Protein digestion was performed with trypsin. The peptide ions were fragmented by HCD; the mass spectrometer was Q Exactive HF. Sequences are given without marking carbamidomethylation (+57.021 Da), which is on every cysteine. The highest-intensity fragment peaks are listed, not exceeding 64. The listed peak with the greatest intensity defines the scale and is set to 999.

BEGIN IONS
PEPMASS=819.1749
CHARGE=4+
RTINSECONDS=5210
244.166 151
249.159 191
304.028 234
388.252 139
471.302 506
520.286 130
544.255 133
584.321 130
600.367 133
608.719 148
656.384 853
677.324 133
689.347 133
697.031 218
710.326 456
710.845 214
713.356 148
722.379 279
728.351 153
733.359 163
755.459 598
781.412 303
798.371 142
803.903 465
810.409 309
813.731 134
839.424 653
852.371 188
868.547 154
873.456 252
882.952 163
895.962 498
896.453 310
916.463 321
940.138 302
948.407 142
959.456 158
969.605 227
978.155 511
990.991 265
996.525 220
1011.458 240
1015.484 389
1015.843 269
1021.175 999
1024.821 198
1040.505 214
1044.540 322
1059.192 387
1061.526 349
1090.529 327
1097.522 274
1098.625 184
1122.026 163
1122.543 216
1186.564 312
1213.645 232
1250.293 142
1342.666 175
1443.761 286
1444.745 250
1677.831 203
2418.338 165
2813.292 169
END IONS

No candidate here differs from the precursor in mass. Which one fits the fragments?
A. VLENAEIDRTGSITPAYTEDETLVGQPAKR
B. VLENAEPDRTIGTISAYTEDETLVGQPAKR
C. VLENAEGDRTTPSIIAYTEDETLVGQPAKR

Answer C: VLENAEGDRTTPSIIAYTEDETLVGQPAKR. Ion matches (b and y): 16 for A, 17 for B and 20 for C.

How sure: 99%
Peak identities: {"y28+++": 1021.175, "y6": 656.384, "y15++": 839.424, "y7": 755.459, "y27+++": 978.155, "y4": 471.302, "y16++": 895.962, "y14++": 803.903, "y19++": 1044.540, "y25+++": 916.463, "b11": 1186.564, "y26+++": 940.138, "y13": 1443.761, "y13++": 722.379, "y24+++": 873.456, "y11": 1213.645, "y15": 1677.831, "y10": 1098.625, "b14-H2O++": 733.359, "y8": 868.547, "b7": 713.356, "b13-NH3++": 677.324}